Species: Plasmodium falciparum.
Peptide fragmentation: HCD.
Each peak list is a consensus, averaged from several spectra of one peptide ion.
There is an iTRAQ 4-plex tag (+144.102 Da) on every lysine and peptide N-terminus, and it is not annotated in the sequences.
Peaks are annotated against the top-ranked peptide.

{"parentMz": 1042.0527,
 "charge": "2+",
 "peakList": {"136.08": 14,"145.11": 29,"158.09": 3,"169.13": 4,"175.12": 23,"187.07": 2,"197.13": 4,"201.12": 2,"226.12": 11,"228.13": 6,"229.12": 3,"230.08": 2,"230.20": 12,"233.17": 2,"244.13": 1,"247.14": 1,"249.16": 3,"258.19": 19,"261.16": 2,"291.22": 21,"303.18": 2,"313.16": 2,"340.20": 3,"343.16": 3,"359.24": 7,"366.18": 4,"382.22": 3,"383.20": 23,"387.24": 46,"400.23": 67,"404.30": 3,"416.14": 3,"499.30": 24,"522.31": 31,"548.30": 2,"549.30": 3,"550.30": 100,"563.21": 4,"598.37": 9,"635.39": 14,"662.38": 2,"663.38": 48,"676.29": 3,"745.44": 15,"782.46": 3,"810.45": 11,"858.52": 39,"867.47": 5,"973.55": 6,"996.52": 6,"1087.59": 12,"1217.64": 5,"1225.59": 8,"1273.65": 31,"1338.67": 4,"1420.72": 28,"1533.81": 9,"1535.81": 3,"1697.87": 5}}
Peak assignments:
  175.12 y1 +R
  303.18 y2 +Q
  400.23 y3 +P
  499.30 y4 +V
  598.37 y5 +V
  745.44 y6 +F
  858.52 y7 +I
  973.55 y8 +D
  1087.59 y9 +N
  1273.65 y11 +GE
  1420.72 y12 +F
  1533.81 y13 +L
  258.19 b1 +I
  387.24 b2 +E
  550.30 b3 +Y
  663.38 b4 +L
  810.45 b5 +F
  867.47 b6 +G
  996.52 b7 +E
  1225.59 b9 +ND
  1338.67 b10 +I
  158.09 y1-NH3
  382.22 y3-H2O
  383.20 y3-NH3
  230.20 a1
  359.24 a2
  522.31 a3
  635.39 a4
  782.46 a5
  169.13 internal-VP-CO
  187.07 internal-GE
  197.13 internal-VP
  201.12 internal-DI-CO
  226.12 internal-PQ
  229.12 internal-DI
  230.08 internal-ND
  233.17 internal-LF-CO
  247.14 internal-FV
  261.16 internal-LF
  343.16 internal-NDI
  416.14 internal-GEND
  136.08 immonium Y
  145.11 tag ion
Candidate: IEYLFGENDIFVVPQR (high, 99%)
Modifications: only the fixed ones; Explained intensity: 91%; Bonds covered: 15 of 15; Taxon: Plasmodium falciparum; Residues whose order the peaks leave open: none